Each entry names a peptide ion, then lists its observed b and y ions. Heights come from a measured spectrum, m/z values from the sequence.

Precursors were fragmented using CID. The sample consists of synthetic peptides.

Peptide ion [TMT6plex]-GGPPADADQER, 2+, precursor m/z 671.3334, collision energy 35
287.192 = 8 (b1)
344.213 = 14 (b2)
432.220 = 61 (y3)
441.266 = 4 (b3)
499.731 = 4 (y9++)
547.247 = 4 (y4)
609.356 = 12 (b5)
618.284 = 99 (y5)
724.383 = 100 (b6)
733.311 = 4 (y6)
795.420 = 10 (b7)
804.348 = 3 (y7)
901.401 = 5 (y8)
910.447 = 72 (b8)
998.454 = 11 (y9)
1038.505 = 7 (b9)
1055.475 = 7 (y10)
1167.548 = 14 (b10)

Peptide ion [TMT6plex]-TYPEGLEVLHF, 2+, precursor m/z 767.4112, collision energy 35
303.145 = 25 (y2)
331.218 = 3 (b1)
416.229 = 9 (y3)
472.248 = 1 (y8++)
494.281 = 11 (b2)
515.298 = 9 (y4)
591.334 = 1 (b3)
602.306 = 9 (y10++)
644.340 = 4 (y5)
684.872 = 80 (b10++)
720.377 = 12 (b4)
757.424 = 3 (y6)
777.398 = 13 (b5)
814.446 = 6 (y7)
890.482 = 10 (b6)
1019.525 = 38 (b7)
1040.541 = 7 (y9)
1118.593 = 45 (b8)
1203.604 = 5 (y10)
1231.677 = 100 (b9)

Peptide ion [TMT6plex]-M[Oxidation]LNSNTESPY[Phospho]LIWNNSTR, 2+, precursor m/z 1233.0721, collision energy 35
363.199 = 6 (y3)
377.206 = 10 (b1)
477.242 = 8 (y4)
490.290 = 9 (b2)
591.284 = 27 (y5)
604.333 = 13 (b3)
672.311 = 9 (y10++)
691.365 = 7 (b4)
715.827 = 5 (y11++)
777.364 = 78 (y6)
780.348 = 5 (y12++)
805.408 = 19 (b5)
830.872 = 6 (y13++)
887.893 = 8 (y14++)
890.448 = 39 (y7)
906.455 = 16 (b6)
931.409 = 7 (y15++)
988.431 = 13 (y16++)
1003.532 = 23 (y8)
1035.498 = 74 (b7)
1044.973 = 10 (y17++)
1122.530 = 70 (b8)
1219.583 = 5 (b9)
1246.562 = 7 (y9)
1343.614 = 100 (y10)
1430.646 = 85 (y11)
1462.612 = 10 (b10)
1559.689 = 6 (y12)
1575.696 = 12 (b11)
1660.737 = 16 (y13)
1688.780 = 28 (b12)
1774.780 = 7 (y14)
1861.812 = 9 (y15)
1874.860 = 8 (b13)
1975.855 = 10 (y16)
1988.903 = 5 (b14)